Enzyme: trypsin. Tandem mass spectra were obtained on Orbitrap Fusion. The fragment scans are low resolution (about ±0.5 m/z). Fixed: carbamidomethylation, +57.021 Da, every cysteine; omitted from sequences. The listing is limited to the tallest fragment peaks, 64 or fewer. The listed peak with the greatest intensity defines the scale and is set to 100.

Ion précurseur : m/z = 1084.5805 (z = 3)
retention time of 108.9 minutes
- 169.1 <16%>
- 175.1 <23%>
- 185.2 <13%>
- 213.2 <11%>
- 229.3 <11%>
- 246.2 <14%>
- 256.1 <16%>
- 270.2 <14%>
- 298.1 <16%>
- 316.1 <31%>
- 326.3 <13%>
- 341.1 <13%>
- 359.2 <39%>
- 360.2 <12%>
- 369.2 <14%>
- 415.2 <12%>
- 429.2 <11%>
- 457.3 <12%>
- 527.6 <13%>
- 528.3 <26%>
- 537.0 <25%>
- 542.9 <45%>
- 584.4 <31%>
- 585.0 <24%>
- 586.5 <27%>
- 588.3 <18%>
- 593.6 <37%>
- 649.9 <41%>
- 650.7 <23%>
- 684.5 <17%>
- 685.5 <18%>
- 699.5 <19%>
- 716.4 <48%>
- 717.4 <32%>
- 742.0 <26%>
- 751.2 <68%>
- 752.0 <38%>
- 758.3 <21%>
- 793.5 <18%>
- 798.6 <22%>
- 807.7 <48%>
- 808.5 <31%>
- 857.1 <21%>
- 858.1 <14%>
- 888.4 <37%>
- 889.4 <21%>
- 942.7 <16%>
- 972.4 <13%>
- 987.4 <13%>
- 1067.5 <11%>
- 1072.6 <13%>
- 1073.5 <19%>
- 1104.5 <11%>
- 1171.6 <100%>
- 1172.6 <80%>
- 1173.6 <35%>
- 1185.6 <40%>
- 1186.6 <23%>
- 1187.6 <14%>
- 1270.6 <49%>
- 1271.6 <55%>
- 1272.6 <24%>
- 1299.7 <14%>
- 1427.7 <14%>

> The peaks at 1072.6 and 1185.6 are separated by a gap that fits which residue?
The separation is 113.0, consistent with leucine or isoleucine (L/I) at residue mass 113.1.

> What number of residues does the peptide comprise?
Residue count: 31.

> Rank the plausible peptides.
1. VRFPNLDETLISDLVLGVVSPVGDQGGDIAR	0.99

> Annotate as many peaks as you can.
y12: 1171.6
y12+i: 1172.6
b13^2: 751.2
y13: 1270.6
b14^2: 807.7
y7: 716.4
y11^2: 542.9
b11^2: 649.9
b10: 1185.6
y3: 359.2
y9: 888.4
b10^2: 593.6
y12^2: 586.5
b9^2: 537.0
y1: 175.1
b10+i: 1186.6
b15^2: 857.1
y9+i: 889.4
a6: 699.5
y6: 588.3
y14^2: 685.5
b2: 256.1
y2: 246.2
y3-H2O: 341.1
b9: 1072.6
y10: 987.4
y4-NH3: 457.3
y3+i: 360.2
y11-NH3: 1067.5

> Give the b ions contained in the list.
b2, b9, b10, b11, b13, b14 and b15.

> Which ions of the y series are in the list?
y1, y2, y3, y6, y7, y9, y10, y11, y12, y13 and y14.